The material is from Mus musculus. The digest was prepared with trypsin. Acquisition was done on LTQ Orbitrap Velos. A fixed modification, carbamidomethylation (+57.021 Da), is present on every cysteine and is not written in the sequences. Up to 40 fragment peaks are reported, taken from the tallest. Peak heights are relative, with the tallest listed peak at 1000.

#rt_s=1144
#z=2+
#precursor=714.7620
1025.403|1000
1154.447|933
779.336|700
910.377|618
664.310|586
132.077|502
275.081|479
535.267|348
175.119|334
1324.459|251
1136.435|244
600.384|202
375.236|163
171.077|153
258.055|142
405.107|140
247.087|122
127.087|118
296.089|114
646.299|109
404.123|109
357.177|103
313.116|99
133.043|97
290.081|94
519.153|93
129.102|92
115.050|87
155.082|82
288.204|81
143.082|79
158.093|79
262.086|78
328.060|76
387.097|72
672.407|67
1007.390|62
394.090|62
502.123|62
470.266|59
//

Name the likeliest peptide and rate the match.
NCEDMDECSIR
Match confidence: 0.99

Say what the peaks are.
y8 (1025.403); y9 (1154.447); y6 (779.336); y7 (910.377); y5 (664.310); b2 (275.081); y4 (535.267); y1 (175.119); y9-H2O (1136.435); y3 (375.236); b2-NH3 (258.055); internal-CED (405.107); a2 (247.087); y5-H2O (646.299); b3 (404.123); imm(C(cam)) (133.043); internal-CE (290.081); b4 (519.153); y2 (288.204); y1-NH3 (158.093); internal-CE-CO (262.086); b3-NH3 (387.097); y8-H2O (1007.390); b4-NH3 (502.123)

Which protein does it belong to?
Fibrillin-1 (Fbn1, Q61554), residues 571 to 581.

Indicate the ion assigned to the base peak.
The signal at m/z 1025.403 corresponds to y8, namely the last 8 residues (DMDECSIR), charge 1+.